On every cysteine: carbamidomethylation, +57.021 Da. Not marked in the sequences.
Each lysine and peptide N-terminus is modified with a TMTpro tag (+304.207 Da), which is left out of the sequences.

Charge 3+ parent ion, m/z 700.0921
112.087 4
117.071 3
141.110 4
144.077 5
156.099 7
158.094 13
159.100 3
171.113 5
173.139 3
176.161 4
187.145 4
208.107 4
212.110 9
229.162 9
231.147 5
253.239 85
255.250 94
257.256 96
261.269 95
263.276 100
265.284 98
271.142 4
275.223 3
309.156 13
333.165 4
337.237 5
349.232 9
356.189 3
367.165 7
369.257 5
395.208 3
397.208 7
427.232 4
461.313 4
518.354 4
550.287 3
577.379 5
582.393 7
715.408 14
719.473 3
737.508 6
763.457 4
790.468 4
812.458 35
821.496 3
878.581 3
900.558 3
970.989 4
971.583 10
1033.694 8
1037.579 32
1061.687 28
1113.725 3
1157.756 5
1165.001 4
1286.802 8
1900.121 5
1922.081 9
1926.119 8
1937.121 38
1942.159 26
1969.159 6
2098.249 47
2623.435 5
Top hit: KPNLPQPGTLAPTR, high, 90%
Modifications: only the fixed ones; Theoretical neutral mass: 2097.2556 Da; Matched intensity: 19%; Backbone bonds with an ion: 4 of 13; Measured neutral mass: 2097.254 Da; Order taken from the database: P2-L4, P5-Q6, G8-R14
Interpreted peaks: 112.087 (immonium R-17), 158.094 (y1-17), 356.189 (y3-17), 369.257 (b1^2), 427.232 (y4-17), 715.408 (y7), 737.508 (b1), 812.458 (y8), 1033.694 (a4), 1037.579 (y10), 1061.687 (b4), 1286.802 (b6), 2098.249 (parent)

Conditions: Sample: Cricetulus griseus. Recorded for this sample: run type: fraction series; strain: CHO-K1 GS; material: cells; extract: tryptic peptides, high pH reversed-phase fraction; fraction: fraction 4. Proteins were subjected to digestion with trypsin. The spectra were recorded on timsTOF Pro.